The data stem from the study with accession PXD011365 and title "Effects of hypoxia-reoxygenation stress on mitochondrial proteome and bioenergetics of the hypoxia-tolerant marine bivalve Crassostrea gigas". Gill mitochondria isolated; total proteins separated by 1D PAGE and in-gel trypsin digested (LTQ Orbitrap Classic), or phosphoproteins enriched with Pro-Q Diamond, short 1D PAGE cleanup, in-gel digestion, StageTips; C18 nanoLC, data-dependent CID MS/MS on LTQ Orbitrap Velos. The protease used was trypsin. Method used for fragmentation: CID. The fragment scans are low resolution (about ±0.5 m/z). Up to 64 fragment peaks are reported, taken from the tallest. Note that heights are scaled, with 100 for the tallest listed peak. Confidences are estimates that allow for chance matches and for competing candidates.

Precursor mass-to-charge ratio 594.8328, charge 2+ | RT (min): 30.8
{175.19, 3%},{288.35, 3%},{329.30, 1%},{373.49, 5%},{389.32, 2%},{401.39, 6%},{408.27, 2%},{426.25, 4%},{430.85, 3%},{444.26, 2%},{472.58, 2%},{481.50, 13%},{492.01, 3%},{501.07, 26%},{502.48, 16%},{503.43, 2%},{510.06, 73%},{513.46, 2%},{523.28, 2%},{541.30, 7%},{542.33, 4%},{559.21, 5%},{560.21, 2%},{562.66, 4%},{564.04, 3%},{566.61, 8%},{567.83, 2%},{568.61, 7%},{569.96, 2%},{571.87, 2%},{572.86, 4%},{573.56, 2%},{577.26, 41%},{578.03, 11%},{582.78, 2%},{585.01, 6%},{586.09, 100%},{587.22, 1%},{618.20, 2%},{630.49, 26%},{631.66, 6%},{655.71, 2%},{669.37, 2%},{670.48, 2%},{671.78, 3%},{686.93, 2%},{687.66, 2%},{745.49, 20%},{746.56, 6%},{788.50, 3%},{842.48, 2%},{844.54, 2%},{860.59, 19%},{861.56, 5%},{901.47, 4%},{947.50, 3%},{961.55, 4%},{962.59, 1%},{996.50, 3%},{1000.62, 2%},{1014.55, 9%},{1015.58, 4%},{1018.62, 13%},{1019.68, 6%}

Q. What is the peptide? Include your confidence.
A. GLGTDDKTLIR
Confidence: high

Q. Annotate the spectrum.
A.
175.19 → y1
288.35 → y2
373.49 → y6++
401.39 → y3
426.25 → b5-H2O
430.85 → y7++
444.26 → b5
481.50 → y8++
501.07 → y9-H2O++
502.48 → y4
503.43 → y4 isotope
510.06 → y9++
541.30 → b6-H2O
559.21 → b6
560.21 → b6 isotope
566.61 → y10++
586.09 → prec-H2O++
630.49 → y5
631.66 → y5 isotope
745.49 → y6
746.56 → y6 isotope
788.50 → b8
860.59 → y7
861.56 → y7 isotope
901.47 → b9
961.55 → y8
962.59 → y8 isotope
996.50 → b10-H2O
1000.62 → y9-H2O
1014.55 → b10
1015.58 → b10 isotope
1018.62 → y9
1019.68 → y9 isotope

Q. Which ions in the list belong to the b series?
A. b5, b6, b8, b9 and b10.